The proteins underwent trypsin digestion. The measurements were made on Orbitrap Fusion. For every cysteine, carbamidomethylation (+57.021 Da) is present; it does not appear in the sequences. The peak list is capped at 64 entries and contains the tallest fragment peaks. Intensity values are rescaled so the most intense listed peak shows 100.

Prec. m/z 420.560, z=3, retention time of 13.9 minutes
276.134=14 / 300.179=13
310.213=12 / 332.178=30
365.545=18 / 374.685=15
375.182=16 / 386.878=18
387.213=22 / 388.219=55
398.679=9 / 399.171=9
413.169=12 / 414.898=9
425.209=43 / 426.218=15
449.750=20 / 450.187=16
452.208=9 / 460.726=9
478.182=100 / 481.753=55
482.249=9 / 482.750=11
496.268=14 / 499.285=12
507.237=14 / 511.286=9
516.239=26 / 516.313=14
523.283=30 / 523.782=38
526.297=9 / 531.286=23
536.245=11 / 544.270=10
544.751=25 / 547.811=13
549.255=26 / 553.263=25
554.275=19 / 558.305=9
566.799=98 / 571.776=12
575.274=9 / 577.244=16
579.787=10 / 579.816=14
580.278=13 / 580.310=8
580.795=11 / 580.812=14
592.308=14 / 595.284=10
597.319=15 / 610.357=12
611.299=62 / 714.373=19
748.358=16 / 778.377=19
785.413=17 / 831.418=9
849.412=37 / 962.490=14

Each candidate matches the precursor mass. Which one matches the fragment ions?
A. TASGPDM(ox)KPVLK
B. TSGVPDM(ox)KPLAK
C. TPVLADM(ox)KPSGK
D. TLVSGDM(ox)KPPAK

C. Matched b and y ions per candidate: 1 for A, 1 for B, 11 for C and 1 for D.

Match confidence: almost certain
Peak labels: 388.22 [y4] | 481.75 [y9 2+] | 425.21 [y8 2+] | 849.41 [y8] | 332.18 [y6 2+] | 531.29 [y10 2+] | 387.21 [y11 3+ iso1] | 449.75 [y9-CH4SO 2+] | 714.37 [y7-CH4SO] | 778.38 [y7] | 386.88 [y11 3+] | 785.41 [y8-CH4SO] | 597.32 [b6] | 516.31 [y5] | 962.49 [y9] | 579.82 [y11 2+] | 547.81 [y11-CH4SO 2+] | 300.18 [y6-CH4SO 2+] | 499.29 [y5-NH3] | 310.21 [int. PVL]